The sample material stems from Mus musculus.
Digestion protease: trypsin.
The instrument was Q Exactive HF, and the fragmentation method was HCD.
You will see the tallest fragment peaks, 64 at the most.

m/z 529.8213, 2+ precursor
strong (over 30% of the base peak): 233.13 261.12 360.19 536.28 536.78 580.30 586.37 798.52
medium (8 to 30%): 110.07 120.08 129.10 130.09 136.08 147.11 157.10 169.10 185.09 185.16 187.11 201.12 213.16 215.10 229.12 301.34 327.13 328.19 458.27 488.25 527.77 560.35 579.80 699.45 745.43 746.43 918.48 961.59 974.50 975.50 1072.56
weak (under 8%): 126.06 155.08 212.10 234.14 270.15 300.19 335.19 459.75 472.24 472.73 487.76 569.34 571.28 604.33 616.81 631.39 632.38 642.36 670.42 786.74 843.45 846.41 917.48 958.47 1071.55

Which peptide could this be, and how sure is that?
PYVLPSVRK - 0.99

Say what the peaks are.
129.10 (y1-H2O), 130.09 (y1-NH3), 136.08 (imm Y), 147.11 (y1), 233.13 (a2), 261.12 (b2), 360.19 (b3), 569.34 (y5-NH3), 586.37 (y5), 699.45 (y6), 798.52 (y7), 961.59 (y8)

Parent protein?
Aspartate aminotransferase, mitochondrial (Got2, P05202), residues 74 to 82.